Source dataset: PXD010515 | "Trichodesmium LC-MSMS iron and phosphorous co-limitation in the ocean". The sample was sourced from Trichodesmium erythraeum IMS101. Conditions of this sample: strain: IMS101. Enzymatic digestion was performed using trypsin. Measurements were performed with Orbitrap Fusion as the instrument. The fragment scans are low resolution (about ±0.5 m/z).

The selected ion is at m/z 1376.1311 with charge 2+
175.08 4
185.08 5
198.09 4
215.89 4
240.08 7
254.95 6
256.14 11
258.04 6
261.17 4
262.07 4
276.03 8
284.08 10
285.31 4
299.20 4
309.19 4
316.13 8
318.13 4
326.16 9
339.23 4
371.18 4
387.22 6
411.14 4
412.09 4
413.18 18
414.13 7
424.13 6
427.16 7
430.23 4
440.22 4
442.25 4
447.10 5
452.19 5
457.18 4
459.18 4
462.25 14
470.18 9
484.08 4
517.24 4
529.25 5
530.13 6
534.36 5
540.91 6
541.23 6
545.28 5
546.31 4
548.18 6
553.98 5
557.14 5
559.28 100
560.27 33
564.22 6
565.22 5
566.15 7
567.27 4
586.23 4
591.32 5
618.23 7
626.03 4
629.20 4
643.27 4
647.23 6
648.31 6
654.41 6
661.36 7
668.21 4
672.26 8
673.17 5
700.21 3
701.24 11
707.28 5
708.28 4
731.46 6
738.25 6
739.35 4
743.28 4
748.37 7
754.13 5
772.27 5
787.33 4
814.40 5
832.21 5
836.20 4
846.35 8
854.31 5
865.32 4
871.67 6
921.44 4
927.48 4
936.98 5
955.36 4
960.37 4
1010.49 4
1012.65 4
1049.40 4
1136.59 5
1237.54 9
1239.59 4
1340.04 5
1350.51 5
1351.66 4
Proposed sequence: LFGSQNTTEYMELTSFDDIPWEK
Confidence: firm, 99%
Alternative assignments: none close
Modifications: none
Chemical formula: C124H179N27O42S
Calculated mass: 2750.2422 Da
Precursor error: +2.0 ppm
Backbone bonds with an ion: 12 of 22
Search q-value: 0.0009
Protein's organism: Trichodesmium erythraeum
Precursor neutral mass: 2750.248 Da
Order taken from the database: L1-F2, S4-N6, T8-L13, F16-D17, E22-K23
Fragment annotation: 276.03 = y2 | 462.25 = y3 | 559.28 = y4 | 672.26 = y5 | 787.33 = y6 | 1049.40 = y8 | 1136.59 = y9 | 1237.54 = y10 | 261.17 = b2 | 318.13 = b3 | 647.23 = b6 | 748.37 = b7 | 541.23 = y4-H2O | 387.22 = b4-H2O | 629.20 = b6-H2O | 960.37 = b9-H2O | 560.27 = y4 iso1